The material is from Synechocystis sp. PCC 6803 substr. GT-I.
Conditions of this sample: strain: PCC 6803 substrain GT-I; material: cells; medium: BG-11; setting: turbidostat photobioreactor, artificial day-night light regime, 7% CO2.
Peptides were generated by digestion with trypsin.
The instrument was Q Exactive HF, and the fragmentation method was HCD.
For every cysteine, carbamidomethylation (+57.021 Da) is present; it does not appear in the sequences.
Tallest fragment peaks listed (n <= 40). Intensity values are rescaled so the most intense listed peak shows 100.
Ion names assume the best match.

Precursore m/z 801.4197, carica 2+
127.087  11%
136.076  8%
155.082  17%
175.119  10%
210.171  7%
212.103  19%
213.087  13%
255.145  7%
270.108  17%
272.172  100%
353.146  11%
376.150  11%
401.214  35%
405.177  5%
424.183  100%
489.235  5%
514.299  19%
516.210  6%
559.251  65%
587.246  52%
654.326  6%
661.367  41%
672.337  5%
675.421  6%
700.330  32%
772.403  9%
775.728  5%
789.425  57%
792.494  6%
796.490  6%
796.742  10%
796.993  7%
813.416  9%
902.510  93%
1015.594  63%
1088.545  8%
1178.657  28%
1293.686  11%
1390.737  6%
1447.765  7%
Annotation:
- y1, 175.119
- y2, 272.172
- y3, 401.214
- y4, 514.299
- y5, 661.367
- y6, 789.425
- y7, 902.510
- y8, 1015.594
- y9, 1178.657
- y10, 1293.686
- y11, 1390.737
- y12, 1447.765
- b2, 155.082
- b3, 212.103
- b5, 424.183
- b6, 587.246
- b7, 700.330
- b8, 813.416
- b10, 1088.545
- y2-NH3, 255.145
- y6-NH3, 772.403
- a2, 127.087
- a6, 559.251
- a7, 672.337
- int(PD), 213.087
- int(GPD), 270.108
- int(PDY), 376.150
- int(PDYL), 489.235
- Imm-Y, 136.076
Top hit: (+26)-AGGPDYLLQFLEPR
Confidence: 90%
Theoretical neutral mass: 1600.8249 Da
Precursor error: -0.1 ppm
Cleavages seen: 12 of 13
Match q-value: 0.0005
Organism: Synechocystis sp.
Measured neutral mass: 1600.825 Da
Stretches of unproven order: A1-G2